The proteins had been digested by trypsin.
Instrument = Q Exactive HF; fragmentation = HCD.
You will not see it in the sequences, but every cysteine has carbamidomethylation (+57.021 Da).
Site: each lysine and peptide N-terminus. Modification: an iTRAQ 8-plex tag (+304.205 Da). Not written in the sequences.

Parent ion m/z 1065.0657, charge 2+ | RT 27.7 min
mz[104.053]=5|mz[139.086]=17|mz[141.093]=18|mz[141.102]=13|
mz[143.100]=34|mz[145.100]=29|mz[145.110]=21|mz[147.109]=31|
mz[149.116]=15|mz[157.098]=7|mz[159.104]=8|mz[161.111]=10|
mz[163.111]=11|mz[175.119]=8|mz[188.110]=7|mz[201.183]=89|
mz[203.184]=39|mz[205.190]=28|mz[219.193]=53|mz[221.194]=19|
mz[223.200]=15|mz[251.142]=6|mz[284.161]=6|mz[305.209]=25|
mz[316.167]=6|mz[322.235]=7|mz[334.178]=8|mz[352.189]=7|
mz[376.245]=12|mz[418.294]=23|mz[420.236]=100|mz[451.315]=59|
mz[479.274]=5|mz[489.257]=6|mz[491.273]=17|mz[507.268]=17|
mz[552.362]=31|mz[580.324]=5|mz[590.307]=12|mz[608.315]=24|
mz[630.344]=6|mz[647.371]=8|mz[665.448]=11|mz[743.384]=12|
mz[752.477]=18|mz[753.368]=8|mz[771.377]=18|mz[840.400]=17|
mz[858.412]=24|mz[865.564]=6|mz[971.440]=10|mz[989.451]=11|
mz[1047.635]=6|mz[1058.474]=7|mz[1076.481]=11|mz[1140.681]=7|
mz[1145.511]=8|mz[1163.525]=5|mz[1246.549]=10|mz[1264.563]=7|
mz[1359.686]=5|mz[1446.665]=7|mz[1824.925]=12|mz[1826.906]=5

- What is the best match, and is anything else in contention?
  DSTYSMSSTLSLTK - 99%

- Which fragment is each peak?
  104.05 → imm M
305.21 → tag ion
420.24 → b1
451.32 → y1
479.27 → a2
489.26 → b2-H2O
507.27 → b2
552.36 → y2
580.32 → a3
590.31 → b3-H2O
608.32 → b3
665.45 → y3
743.38 → a4
752.48 → y4
753.37 → b4-H2O
771.38 → b4
840.40 → b5-H2O
858.41 → b5
865.56 → y5
971.44 → b6-H2O
989.45 → b6
1058.47 → b7-H2O
1076.48 → b7
1140.68 → y8
1145.51 → b8-H2O
1163.53 → b8
1246.55 → b9-H2O
1264.56 → b9
1446.67 → b11-H2O